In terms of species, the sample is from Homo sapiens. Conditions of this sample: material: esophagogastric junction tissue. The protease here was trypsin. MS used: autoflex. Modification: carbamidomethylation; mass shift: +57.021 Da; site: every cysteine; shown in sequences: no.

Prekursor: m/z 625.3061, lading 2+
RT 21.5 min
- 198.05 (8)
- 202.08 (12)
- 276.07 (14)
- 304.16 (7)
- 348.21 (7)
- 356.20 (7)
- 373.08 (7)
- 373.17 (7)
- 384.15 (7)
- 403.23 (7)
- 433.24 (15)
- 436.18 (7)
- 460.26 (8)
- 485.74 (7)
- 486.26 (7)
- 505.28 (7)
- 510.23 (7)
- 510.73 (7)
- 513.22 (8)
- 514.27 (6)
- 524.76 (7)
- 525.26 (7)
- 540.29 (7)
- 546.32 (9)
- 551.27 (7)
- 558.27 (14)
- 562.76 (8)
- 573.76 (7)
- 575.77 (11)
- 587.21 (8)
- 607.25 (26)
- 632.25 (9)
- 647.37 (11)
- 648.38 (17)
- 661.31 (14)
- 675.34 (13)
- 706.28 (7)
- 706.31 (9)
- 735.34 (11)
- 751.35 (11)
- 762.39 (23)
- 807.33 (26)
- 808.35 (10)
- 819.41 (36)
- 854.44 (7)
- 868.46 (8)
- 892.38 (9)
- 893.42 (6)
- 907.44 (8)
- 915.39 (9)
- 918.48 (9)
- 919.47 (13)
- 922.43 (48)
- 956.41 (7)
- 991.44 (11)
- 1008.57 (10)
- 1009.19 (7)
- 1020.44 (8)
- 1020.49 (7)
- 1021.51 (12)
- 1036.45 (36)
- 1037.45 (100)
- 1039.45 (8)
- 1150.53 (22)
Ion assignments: 1037.45 is y(9), 922.43 is y(8), 762.39 is y(7), 1150.53 is y(10), 433.24 is y(4), 575.77 is y(10)(2+), 647.37 is y(6), 546.32 is y(5), 510.73 is y(9)-H2O(2+) iso1, 510.23 is y(9)-H2O(2+)
Assignment: VLDCDTISQAK - 0.99
Precursor mass error: -3.5 ppm | Explained intensity: 31% | Backbone bonds with an ion: 7 of 10 | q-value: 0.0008 | Protein match: Plexin-B1 (PLXNB1, O43157) | Residues: 1771-1781 | Stretches of unproven order: S8-K11